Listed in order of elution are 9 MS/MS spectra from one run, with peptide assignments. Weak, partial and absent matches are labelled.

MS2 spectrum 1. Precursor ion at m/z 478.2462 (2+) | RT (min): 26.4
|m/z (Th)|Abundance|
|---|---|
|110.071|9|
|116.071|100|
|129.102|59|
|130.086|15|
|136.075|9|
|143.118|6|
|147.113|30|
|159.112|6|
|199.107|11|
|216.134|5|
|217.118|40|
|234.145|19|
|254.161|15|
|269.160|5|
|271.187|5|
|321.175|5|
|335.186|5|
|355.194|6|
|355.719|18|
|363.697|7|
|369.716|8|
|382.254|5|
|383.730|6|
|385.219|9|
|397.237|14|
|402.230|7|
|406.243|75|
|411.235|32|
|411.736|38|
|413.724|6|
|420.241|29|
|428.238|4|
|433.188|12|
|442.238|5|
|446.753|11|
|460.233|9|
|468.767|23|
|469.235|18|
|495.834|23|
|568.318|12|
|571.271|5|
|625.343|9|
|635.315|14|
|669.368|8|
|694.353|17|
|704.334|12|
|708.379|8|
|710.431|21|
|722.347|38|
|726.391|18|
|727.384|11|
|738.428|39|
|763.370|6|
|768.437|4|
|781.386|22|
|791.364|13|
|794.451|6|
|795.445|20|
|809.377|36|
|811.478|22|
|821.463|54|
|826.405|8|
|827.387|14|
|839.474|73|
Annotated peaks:
mz,ion
129.102,y1-H2O+
130.086,y1-NH3+
136.075,imm. Y
147.113,y1+
216.134,y2-H2O+
217.118,y2-NH3+
234.145,y2+
321.175,y3+
385.219,b3+
413.724,y7++
469.235,precursor-H2O++
571.271,y5+
635.315,b5+
694.353,a6+
704.334,b6-H2O+
722.347,b6+
781.386,a7+
791.364,b7-H2O+
809.377,b7+
Rank 1: (+42.01)-SVRYSSSK [0.95]
Chemical formula: C40H66N12O15; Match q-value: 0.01

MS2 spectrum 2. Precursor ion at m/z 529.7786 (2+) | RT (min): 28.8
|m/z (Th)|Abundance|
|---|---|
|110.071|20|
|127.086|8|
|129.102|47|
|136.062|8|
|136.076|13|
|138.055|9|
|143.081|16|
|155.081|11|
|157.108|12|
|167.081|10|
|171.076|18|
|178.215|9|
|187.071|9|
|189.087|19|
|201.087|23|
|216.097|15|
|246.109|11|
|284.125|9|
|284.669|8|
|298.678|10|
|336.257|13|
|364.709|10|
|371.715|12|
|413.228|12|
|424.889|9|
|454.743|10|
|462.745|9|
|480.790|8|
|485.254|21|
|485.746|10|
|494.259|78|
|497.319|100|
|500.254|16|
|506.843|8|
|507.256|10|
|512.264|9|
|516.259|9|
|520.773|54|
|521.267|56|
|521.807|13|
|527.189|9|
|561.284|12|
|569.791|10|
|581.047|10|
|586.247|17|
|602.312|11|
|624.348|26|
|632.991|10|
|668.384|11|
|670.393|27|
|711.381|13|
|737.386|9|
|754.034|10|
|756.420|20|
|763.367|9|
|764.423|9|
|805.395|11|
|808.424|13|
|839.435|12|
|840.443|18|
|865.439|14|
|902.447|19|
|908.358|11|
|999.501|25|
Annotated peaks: nothing assigned
Rank 1: unknown

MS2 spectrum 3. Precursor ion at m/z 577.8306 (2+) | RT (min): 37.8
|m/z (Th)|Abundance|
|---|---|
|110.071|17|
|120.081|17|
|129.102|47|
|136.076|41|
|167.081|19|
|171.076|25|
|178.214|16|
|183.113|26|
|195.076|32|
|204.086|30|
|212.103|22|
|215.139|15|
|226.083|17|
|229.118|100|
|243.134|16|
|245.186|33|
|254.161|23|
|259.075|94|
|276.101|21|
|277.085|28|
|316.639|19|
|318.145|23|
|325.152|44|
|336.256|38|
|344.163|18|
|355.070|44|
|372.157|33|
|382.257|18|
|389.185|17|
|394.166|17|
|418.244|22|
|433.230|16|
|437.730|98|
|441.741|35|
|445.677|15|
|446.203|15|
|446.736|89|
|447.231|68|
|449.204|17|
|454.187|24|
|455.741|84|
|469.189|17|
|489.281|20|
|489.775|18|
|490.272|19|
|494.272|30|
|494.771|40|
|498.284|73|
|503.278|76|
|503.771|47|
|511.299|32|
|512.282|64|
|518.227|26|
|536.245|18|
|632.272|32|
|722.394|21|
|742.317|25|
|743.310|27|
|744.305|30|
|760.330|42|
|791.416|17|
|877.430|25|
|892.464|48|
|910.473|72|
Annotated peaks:
mz,ion
245.186,y2+
254.161,b2+
382.257,b3+
446.736,b8-H2O++
447.231,b8-NH3++
455.741,b8++
494.272,b4-NH3+
503.278,b9-H2O++
503.771,b9-NH3++
511.299,b4+
512.282,b9++
722.394,b6+
791.416,b7-H2O+
892.464,b8-H2O+
910.473,b8+
Rank 1: RPKEPNSTIL [0.95]
Chemical formula: C50H87N15O16; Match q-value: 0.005

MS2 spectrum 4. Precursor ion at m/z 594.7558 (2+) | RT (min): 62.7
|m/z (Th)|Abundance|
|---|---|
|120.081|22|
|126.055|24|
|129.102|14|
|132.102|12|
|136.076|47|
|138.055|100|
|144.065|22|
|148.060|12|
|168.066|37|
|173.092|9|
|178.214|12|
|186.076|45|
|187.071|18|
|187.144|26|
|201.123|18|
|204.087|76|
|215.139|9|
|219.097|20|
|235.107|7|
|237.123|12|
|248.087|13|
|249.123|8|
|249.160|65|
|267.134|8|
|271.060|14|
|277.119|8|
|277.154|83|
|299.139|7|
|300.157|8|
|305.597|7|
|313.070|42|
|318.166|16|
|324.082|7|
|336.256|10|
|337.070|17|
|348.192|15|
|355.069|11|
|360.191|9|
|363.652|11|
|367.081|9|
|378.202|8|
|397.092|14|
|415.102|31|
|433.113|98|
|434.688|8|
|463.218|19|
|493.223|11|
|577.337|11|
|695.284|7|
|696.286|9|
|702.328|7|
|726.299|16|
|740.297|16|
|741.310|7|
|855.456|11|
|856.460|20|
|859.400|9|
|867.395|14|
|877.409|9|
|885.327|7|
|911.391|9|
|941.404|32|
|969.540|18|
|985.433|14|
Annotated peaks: nothing assigned
Rank 1: no confident match

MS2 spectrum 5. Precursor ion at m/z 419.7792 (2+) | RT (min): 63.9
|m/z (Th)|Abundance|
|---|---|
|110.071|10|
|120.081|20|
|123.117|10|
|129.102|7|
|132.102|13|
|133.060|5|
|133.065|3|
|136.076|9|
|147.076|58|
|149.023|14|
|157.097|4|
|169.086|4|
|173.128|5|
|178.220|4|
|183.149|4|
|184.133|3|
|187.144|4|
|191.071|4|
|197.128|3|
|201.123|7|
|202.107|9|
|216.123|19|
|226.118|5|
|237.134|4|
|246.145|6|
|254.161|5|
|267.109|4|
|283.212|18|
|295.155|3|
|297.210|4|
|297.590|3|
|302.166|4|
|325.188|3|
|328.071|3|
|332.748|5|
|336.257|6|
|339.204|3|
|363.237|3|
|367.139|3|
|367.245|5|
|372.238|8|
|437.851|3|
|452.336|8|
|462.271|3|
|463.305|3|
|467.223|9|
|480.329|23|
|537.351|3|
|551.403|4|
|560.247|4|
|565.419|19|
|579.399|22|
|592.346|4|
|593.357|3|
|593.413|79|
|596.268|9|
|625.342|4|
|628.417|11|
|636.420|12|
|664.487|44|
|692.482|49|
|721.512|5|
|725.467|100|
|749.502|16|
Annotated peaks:
mz,ion
129.102,int(VG-CO)
147.076,y2+
157.097,int(VG)
183.149,a2+
246.145,y3+
254.161,int(PR)
297.210,b5++
363.237,y7++
367.245,b3+
452.336,a4+
463.305,b4-NH3+
480.329,b4+
565.419,a5+
579.399,int(PRLLV)
593.413,b5+
628.417,y6+
636.420,int(PRLLVG)
664.487,a6+
692.482,b6+
721.512,a7+
725.467,y7+
749.502,b7+
Rank 1: IPRLLVGA [0.70] or IPRILVAG [0.20]

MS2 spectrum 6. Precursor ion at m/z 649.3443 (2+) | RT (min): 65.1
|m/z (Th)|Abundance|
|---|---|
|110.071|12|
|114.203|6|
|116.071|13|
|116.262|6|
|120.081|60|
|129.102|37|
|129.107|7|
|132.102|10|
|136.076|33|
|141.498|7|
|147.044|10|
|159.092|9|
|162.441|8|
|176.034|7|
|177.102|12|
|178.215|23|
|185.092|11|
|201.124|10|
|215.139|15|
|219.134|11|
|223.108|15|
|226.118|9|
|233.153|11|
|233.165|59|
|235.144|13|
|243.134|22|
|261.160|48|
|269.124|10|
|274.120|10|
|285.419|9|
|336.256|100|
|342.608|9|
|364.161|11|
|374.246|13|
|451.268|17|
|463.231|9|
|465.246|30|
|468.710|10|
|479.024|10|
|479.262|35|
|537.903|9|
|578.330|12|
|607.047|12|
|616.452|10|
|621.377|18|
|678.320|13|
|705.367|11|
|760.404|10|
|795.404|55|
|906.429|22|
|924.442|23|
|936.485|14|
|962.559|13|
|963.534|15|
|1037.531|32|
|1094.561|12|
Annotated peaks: nothing assigned
Rank 1: unidentified

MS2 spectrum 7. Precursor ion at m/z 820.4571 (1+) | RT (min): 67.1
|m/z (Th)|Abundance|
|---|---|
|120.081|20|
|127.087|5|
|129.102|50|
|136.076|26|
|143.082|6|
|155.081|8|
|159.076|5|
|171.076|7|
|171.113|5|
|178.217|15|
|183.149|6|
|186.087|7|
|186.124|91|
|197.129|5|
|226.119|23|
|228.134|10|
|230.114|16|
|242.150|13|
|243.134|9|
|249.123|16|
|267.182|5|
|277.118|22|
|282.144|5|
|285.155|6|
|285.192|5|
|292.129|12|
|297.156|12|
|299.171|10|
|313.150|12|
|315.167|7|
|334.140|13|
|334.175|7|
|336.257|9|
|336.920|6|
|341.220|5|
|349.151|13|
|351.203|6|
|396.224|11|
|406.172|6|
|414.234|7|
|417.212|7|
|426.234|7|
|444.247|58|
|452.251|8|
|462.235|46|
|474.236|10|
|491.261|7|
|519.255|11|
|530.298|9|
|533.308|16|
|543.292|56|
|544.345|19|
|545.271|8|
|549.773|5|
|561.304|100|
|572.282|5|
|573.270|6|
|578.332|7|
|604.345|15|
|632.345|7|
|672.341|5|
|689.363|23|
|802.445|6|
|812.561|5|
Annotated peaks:
mz,ion
120.081,imm. F
242.150,y2-H2O+
249.123,a2+
277.118,b2+
285.192,int(GKV)
297.156,int(EGK-H2O)
315.167,int(EGK)
334.140,b3+
341.220,y3-H2O+
414.234,int(EGKV)
462.235,b4+
533.308,a5+
543.292,b5-H2O+
544.345,y5+
561.304,b5+
672.341,b6-NH3+
689.363,b6+
802.445,precursor-H2O+
Rank 1: FEGKVQL [0.85]
Chemical formula: C38H61N9O11

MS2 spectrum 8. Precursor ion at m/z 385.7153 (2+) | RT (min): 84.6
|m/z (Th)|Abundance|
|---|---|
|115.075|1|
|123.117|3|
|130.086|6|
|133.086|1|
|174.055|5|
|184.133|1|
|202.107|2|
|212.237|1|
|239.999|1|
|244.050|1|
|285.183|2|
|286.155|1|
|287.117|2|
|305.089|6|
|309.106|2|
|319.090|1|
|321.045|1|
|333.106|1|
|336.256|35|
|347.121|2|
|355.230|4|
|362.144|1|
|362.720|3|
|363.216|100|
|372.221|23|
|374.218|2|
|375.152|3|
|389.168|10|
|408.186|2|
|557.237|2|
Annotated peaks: nothing assigned
Rank 1: none found

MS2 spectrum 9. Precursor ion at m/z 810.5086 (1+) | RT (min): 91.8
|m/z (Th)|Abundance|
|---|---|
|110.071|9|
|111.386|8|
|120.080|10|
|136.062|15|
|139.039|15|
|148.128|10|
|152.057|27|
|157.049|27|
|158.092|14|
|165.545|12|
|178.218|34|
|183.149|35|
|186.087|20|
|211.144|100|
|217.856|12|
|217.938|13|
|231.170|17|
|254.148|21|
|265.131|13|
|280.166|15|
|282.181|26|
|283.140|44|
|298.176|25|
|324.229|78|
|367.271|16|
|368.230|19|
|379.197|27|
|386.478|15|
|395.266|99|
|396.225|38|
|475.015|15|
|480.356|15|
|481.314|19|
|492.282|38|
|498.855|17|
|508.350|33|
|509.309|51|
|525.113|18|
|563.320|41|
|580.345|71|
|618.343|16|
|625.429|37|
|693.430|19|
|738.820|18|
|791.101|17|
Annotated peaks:
mz,ion
158.092,a2+
186.087,b2+
231.170,y2+
282.181,int(APL)
283.140,b3+
324.229,int(PLL)
368.230,a4+
379.197,b4-NH3+
395.266,int(APLL)
396.225,b4+
481.314,a5+
492.282,b5-NH3+
508.350,int(PLLAL)
509.309,b5+
563.320,b6-NH3+
580.345,b6+
625.429,y6+
693.430,b7+
Rank 1: NAPLLALV [0.95]
Chemical formula: C38H67N9O10; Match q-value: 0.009

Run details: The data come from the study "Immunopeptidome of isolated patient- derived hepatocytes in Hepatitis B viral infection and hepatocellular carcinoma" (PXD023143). The sample material stems from Homo sapiens. Conditions of this sample: extract: HLA-I bound peptides (immunoprecipitation). Take into account that no protease digestion was applied to these peptides. Fragmentation was carried out by HCD, with Orbitrap Fusion Lumos as the instrument.